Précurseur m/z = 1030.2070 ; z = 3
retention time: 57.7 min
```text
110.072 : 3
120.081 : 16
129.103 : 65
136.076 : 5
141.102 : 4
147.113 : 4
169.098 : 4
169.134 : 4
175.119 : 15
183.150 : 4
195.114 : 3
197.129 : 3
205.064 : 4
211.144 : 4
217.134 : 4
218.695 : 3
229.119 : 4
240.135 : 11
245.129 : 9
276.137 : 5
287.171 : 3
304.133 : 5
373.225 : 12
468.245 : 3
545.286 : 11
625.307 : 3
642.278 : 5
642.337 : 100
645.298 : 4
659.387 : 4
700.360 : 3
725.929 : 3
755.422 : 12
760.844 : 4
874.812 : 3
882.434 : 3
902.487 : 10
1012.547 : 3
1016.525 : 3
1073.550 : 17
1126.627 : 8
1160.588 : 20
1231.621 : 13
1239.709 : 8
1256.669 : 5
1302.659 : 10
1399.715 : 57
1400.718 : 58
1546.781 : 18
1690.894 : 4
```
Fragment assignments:
- 120.08: F immonium
- 141.10: PA-CO internal
- 169.10: PA internal
- 175.12: y1
- 183.15: PL-CO internal
- 195.11: PP internal
- 205.06: M(ox)G internal
- 211.14: PL internal
- 217.13: PF-CO internal
- 240.14: PAA internal
- 245.13: PF internal
- 287.17: b3
- 304.13: M(ox)GV internal
- 373.23: KPF internal
- 468.25: PLEQ internal
- 545.29: y4
- 625.31: y5-NH3
- 642.34: y5
- 659.39: b6
- 700.36: y13++
- 755.42: y6
- 902.49: y7
- 1016.53: y8
- 1073.55: y9
- 1126.63: b10
- 1160.59: y10
- 1231.62: y11
- 1239.71: b11
- 1302.66: y12
- 1399.72: y13
- 1400.72: y13 M+1
- 1546.78: y14
Best match: GTKPFKPLEQLM(ox)GVFPAASGNFLPPSWR
Confidence: confident, 99%
Mods: oxidation on M12
Chemical formula: C145H218N36O37S
Precursor mass error: -0.4 ppm
Matched intensity: 78%
Cleavages seen: 16 of 27
Taxon: Homo sapiens

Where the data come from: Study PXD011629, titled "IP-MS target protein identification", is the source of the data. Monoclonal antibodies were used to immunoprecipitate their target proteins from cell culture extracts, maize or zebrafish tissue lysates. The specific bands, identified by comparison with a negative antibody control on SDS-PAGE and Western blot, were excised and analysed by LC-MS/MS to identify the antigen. Sample conditions: material: SDS-PAGE gel band of immunoprecipitate; treatment: immunoprecipitation with monoclonal antibody; extract: antibody pull-down, in-gel digest. Enzymatic digestion was performed using trypsin. Fragmentation was done with HCD.